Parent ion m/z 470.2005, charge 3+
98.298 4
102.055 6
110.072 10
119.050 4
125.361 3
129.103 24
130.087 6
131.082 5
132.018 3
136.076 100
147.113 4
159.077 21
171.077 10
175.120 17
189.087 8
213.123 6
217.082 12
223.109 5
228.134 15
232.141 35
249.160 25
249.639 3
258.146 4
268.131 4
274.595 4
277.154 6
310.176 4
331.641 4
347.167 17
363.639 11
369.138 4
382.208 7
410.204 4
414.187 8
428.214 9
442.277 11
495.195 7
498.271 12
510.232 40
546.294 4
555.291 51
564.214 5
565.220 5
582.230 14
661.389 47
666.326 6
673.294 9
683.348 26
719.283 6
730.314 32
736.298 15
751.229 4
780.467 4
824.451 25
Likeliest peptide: EH(cam)GNSPGYYDGR - 30%; alternatively E(cam)HGNSPGYYDGR - 30%; alternatively (cam)-EHGNSPGYYDGR - 10%
Positional isomers that this scan does not fully resolve.
Observed mass: 1407.580 Da
Peak identities (top candidate):
y1 175.12
y2 232.14
y3 347.17
y4 510.23
y5 673.29
y6 730.31
y7^2 414.19
b4 495.20
b5 582.23
b7 736.30
b5-H2O 564.21
b7-NH3 719.28
a1 102.06
H immonium 110.07
Y immonium 136.08

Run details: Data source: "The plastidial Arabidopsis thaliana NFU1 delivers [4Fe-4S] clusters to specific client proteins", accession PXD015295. Sampled organism(s): Arabidopsis thaliana. Proteolysis: trypsin. Which instrument? Q Exactive. Fragment m/z values are singly charged equivalents where a charge could be assigned, and as recorded otherwise.